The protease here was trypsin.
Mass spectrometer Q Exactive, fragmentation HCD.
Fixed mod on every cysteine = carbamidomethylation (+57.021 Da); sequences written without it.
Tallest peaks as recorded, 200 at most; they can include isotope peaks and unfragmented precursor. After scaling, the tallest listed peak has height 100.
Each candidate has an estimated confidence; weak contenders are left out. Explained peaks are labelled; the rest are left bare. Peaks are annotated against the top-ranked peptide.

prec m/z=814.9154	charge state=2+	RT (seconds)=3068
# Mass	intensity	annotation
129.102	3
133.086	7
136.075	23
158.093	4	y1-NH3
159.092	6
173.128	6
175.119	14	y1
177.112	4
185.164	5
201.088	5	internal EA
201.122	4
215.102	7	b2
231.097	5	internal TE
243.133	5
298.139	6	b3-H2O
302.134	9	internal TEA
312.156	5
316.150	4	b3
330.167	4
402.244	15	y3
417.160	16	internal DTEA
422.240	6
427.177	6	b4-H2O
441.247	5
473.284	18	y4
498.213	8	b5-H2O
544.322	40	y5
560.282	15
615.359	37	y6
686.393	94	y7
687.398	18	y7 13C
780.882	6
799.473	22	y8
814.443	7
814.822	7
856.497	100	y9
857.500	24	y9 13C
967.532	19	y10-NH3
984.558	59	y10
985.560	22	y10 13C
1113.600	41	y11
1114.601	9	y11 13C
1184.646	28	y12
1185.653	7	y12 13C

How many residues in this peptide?
16 residues in total.

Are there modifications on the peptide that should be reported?
Nope.

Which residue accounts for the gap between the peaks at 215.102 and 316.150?
The gap equals 101.048 and corresponds to threonine (T), which has a residue mass of 101.048.

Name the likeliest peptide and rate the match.
VDTEAEQGIAAAANIR
Conf.: high